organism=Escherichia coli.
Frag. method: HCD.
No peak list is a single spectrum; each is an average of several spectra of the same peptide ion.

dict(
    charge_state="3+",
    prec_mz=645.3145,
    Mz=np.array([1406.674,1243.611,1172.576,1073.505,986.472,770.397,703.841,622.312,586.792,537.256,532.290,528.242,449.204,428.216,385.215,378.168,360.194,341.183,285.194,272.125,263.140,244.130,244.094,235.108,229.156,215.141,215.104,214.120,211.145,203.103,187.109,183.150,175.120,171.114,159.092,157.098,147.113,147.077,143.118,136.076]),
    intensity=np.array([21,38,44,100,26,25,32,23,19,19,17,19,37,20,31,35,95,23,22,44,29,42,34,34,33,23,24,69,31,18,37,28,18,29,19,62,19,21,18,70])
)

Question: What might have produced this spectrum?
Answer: LGVD[+43.9898]VYAVSTDTHFTHK
Conf.: 0.99

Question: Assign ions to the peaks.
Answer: y1 = 147.113, y4 = 532.290, y6 = 770.397, y8 = 986.472, y9 = 1073.505, y9^2+ = 537.256, y10 = 1172.576, y10^2+ = 586.792, y11 = 1243.611, y11^2+ = 622.312, y12 = 1406.674, y12^2+ = 703.841, b2 = 171.114, a2 = 143.118, internal GV = 157.098, internal VS = 187.109, internal YA = 235.108, internal VY = 263.140, immonium Y = 136.076